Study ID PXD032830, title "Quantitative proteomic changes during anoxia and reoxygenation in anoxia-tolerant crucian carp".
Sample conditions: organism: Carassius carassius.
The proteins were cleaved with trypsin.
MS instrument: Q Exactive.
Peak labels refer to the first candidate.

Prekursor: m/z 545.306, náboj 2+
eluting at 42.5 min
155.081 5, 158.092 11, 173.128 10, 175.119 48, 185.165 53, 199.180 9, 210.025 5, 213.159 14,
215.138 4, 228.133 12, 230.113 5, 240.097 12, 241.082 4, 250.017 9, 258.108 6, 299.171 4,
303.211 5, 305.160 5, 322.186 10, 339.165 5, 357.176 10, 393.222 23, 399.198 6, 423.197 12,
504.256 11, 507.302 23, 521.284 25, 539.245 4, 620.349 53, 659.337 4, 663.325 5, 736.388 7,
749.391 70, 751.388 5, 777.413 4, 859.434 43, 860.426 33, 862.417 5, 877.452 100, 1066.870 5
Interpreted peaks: 175.119 -> y1 +R; 322.186 -> y2 +F; 393.222 -> y3 +A; 521.284 -> y4 +Q; 620.349 -> y5 +V; 749.391 -> y6 +E; 877.452 -> y7 +Q; 213.159 -> b2 +VI; 158.092 -> y1-NH3; 305.160 -> y2-NH3; 504.256 -> y4-NH3; 859.434 -> y7-H2O; 860.426 -> y7-NH3; 751.388 -> b7-NH3; 185.165 -> a2; 228.133 -> internal VQ; 230.113 -> internal QE-CO; 240.097 -> internal QE-H2O; 258.108 -> internal QE; 299.171 -> internal VQA; 339.165 -> internal QEV-H2O; 357.176 -> internal QEV
Top candidate: VIQEVQAFR
Match probability: 99%
Other possibilities: none
Modifications: none | Backbone bonds with an ion: 7 of 8 | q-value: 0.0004 | Precursor neutral mass: 1088.597 Da | Residues whose order the peaks leave open: V1-I2